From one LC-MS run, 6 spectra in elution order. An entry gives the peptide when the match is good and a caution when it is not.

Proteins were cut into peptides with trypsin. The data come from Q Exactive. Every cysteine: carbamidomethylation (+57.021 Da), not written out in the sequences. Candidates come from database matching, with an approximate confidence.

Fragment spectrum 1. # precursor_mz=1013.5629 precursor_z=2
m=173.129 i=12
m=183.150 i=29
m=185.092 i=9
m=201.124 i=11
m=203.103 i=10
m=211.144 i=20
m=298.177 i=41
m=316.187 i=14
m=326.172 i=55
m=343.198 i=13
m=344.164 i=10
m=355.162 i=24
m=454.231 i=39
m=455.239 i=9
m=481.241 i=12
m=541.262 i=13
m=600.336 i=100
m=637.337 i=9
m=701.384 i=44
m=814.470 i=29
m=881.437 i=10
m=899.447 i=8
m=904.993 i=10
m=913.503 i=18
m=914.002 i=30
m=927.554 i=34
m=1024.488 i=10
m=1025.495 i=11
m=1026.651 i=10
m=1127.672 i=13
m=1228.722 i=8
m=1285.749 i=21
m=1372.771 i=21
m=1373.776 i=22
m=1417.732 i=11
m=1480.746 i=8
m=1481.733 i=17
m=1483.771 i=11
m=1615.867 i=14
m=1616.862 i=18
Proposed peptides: not identified

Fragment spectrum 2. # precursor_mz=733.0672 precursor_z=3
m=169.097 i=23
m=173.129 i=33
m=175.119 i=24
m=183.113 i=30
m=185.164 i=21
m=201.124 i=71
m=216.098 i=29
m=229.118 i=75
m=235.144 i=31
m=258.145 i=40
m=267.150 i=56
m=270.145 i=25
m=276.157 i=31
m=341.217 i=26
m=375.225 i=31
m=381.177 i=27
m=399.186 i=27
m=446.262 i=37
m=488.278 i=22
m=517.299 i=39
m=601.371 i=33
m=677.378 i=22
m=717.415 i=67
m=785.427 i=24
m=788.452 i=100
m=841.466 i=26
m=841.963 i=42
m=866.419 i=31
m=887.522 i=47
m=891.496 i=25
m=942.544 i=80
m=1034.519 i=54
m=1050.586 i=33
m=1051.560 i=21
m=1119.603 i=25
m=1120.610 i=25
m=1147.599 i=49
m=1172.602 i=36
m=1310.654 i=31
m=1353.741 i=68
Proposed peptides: no peptide assigned

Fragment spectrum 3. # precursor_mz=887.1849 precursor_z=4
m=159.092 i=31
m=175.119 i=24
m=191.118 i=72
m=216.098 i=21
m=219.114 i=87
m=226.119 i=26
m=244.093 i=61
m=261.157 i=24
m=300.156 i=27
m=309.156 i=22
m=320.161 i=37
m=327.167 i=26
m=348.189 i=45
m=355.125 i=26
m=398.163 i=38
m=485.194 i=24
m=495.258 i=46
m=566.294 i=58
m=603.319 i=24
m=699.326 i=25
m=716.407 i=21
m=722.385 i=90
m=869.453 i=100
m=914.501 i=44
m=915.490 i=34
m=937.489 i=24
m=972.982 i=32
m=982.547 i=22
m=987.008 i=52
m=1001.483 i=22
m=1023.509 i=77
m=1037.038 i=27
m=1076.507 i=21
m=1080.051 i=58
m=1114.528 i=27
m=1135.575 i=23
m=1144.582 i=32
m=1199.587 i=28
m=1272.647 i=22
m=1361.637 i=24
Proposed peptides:
  AFTPTQSEETYSMVTANRFWSQIFGVAFSNK at M+1, probable, 85%
Annotation:
ion	m/z
imm. W	159.092
a2	191.118
int(QS)	216.098
b2	219.114
y2	261.157
int(TPT)	300.156
int(PTQ-H2O)	309.156
b3	320.161
int(PTQ)	327.167
y3	348.189
y4	495.258
y5	566.294
y7	722.385
y8	869.453
y9	982.547
y17^2	987.008

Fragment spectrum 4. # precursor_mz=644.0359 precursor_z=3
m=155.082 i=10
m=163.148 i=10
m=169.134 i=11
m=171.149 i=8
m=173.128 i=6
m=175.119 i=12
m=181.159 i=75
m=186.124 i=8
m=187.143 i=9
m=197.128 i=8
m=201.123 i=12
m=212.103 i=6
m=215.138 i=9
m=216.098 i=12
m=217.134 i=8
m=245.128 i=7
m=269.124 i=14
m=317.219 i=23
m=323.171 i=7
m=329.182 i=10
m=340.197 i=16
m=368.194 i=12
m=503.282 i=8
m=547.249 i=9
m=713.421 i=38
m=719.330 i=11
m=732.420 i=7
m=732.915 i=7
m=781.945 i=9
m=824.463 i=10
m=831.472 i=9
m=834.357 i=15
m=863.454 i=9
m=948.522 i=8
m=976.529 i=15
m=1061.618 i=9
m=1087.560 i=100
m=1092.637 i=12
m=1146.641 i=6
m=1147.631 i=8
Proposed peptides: no reliable match

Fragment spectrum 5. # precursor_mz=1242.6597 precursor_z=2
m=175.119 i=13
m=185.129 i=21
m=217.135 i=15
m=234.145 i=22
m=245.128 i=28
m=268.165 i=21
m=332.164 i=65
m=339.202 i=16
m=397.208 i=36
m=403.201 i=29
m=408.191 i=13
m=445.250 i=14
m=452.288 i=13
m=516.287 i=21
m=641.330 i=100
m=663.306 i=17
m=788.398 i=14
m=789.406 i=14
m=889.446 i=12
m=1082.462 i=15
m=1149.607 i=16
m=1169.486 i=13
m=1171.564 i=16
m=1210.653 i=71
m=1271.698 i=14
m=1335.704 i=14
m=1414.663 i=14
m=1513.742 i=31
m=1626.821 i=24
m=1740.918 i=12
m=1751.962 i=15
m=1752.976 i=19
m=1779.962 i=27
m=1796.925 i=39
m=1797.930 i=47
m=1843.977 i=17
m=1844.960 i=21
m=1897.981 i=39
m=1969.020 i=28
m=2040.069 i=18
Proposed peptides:
  IAM(ox)LAATGLIVQDLFTFPFYSK and a sodium ion in place of a proton (+21.982 Da), position not fixed by the fragments, probable, 90%
Annotation:
ion	m/z
b2	185.129
int(FP-CO)	217.135
y2	234.145
int(FP)	245.128
b3-CH4SO	268.165
b3	332.164
y3	397.208
int(AM(ox)LA)	403.201
int(PFY)	408.191
b4	445.250
b5-CH4SO	452.288
b5	516.287
y5	641.330
y6	788.398
y6 iso1	789.406
y7	889.446
y9	1149.607
precursor-CH4SO^2	1210.653
b13-CH4SO	1271.698
b13	1335.704
y11	1414.663
y12	1513.742
y13	1626.821
b17-CH4SO	1779.962
y15	1796.925
y15 iso1	1797.930
b17	1843.977
y16	1897.981
y17	1969.020
y18	2040.069

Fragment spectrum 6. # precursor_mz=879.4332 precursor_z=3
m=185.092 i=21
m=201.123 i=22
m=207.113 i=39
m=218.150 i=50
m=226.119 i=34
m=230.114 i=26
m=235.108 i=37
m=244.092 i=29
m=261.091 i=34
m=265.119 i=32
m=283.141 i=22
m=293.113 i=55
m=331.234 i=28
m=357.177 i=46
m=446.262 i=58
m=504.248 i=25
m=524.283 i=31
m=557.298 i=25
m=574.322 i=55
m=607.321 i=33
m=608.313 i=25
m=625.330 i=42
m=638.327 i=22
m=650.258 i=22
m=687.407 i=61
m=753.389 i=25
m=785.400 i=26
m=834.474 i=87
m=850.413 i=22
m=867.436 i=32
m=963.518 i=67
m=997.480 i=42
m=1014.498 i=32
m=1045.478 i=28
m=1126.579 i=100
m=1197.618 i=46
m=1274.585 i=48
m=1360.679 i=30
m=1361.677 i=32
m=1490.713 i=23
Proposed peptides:
  QTPEGLQNFMEYAYEFLQDIAK at M+1, confident, 99%
Annotation:
ion	m/z
y2-NH3	201.123
int(YA-CO)	207.113
y2	218.150
b2	230.114
int(YA)	235.108
int(QD)	244.092
int(ME)	261.091
int(EY-CO)	265.119
int(EY)	293.113
y3	331.234
int(LQD)	357.177
y4	446.262
int(FLQD)	504.248
y5-NH3	557.298
y5	574.322
y6	687.407
y7	834.474
b8-H2O	850.413
y8	963.518
b9-H2O	997.480
y9	1126.579
y10	1197.618
y11	1360.679
y11 iso1	1361.677